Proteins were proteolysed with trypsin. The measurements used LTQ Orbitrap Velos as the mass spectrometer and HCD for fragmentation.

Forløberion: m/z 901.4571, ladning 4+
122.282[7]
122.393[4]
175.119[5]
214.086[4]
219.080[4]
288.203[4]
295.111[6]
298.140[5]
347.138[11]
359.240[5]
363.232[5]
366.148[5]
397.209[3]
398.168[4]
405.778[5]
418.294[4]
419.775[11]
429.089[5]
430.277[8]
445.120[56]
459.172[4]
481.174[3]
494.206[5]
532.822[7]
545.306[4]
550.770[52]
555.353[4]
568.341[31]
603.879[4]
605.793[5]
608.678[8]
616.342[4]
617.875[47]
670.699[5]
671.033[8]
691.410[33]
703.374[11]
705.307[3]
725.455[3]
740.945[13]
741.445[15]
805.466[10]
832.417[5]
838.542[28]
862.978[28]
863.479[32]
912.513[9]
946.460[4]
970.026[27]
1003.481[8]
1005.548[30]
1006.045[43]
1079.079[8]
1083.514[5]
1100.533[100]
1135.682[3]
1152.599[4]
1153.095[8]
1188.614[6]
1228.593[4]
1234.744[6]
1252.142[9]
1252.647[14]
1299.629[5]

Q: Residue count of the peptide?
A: 31 amino acid residues.

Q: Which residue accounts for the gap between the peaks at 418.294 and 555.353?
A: The separation is 137.059, consistent with histidine (H) at residue mass 137.059.

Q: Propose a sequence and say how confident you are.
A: (itraq8)-LHLGIPEAVFVEDVDAFM(ox)AQPGNESADAALR
Estimated confidence: 0.99

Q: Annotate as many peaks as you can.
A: y1 at 175.12, int(M(ox)A) at 219.08, y2 at 288.20, int(FM(ox)) at 295.11, int(PEA) at 298.14, int(M(ox)AQ) at 347.14, y3 at 359.24, b4^2 at 363.23, int(AFM(ox)) at 366.15, int(GIPE) at 397.21, int(PGNE) at 398.17, b1 at 418.29, b5^2 at 419.78, y4 at 430.28, int(EDVD) at 459.17, int(DAFM(ox)) at 481.17, int(FM(ox)AQ) at 494.21, b7^2 at 532.82, y5 at 545.31, y11^2 at 550.77, b2 at 555.35, b8^2 at 568.34, y12-18^2 at 605.79, y6 at 616.34, b9^2 at 617.88, b10^2 at 691.41, y7 at 703.37, b4 at 725.46, b11^2 at 740.95, b11^2+i at 741.45, b12^2 at 805.47, y8 at 832.42, b5 at 838.54, b13^2 at 862.98, b13^2+i at 863.48, b14^2 at 912.51, y9 at 946.46, b15^2 at 970.03, y10 at 1003.48, b16^2 at 1005.55, b16^2+i at 1006.05, b17^2 at 1079.08, y11-17 at 1083.51, y11 at 1100.53, b8 at 1135.68, b18^2 at 1152.60, b18^2+i at 1153.10, y12 at 1228.59, b9 at 1234.74, b20^2 at 1252.14, b20^2+i at 1252.65, y13 at 1299.63

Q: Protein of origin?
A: Prefoldin subunit 3 (Vbp1, A6KU95, Rattus norvegicus), residues 18 to 48.

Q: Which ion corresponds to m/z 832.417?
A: The peak at m/z 832.417 belongs to y8, i.e. the last 8 residues (ESADAALR), charge 1+.

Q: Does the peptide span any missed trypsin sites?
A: Zero.